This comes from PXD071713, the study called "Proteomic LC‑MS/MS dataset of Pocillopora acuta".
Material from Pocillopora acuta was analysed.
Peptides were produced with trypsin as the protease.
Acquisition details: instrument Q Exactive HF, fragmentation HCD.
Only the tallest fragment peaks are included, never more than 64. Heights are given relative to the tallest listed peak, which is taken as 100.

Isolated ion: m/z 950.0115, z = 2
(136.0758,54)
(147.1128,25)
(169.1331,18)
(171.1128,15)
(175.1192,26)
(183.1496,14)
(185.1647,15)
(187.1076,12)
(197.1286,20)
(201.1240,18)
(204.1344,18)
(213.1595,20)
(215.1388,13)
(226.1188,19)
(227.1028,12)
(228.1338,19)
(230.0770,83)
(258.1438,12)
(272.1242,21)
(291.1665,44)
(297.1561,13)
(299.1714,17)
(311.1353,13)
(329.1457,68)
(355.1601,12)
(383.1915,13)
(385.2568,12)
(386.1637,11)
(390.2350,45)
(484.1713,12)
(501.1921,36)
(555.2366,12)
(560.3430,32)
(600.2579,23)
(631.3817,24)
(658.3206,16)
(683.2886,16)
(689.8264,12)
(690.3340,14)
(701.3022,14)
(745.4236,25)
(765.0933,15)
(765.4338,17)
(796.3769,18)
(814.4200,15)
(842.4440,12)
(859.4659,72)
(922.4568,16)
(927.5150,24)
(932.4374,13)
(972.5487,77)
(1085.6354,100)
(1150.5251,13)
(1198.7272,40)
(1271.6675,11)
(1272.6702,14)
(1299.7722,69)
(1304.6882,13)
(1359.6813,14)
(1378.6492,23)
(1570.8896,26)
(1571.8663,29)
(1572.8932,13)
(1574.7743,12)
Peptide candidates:
1) NDVGDVTILINNAGIVSGK (confidence 99%)
PTMs: none
Elemental formula: C81H139N23O29
Theoretical neutral mass: 1898.0109 Da
Precursor mass error: -1.3 ppm
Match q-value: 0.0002
Order not shown by the fragments: N1-D2, G14-I15
Peaks accounted for: 147.1128 [y1+]; 171.1128 [internal-GI]; 185.1647 [internal-IV-CO]; 187.1076 [y2-NH3+]; 197.1286 [internal-TI-H2O]; 201.1240 [internal-VT]; 204.1344 [y2+]; 213.1595 [internal-IV]; 215.1388 [internal-TI]; 228.1338 [internal-IN]; 230.0770 [b2+]; 272.1242 [internal-DVG]; 291.1665 [y3+]; 311.1353 [b3-H2O+]; 329.1457 [b3+]; 386.1637 [b4+]; 390.2350 [y4+]; 484.1713 [b5-NH3+]; 501.1921 [b5+]; 560.3430 [y6+]; 600.2579 [b6+]; 631.3817 [y7+]; 683.2886 [b7-H2O+]; 701.3022 [b7+]; 745.4236 [y8+]; 796.3769 [b8-H2O+]; 842.4440 [y9-NH3+]; 859.4659 [y9+]; 972.5487 [y10+]; 1085.6354 [y11+]; 1198.7272 [y12+]; 1299.7722 [y13+]; 1570.8896 [y16+]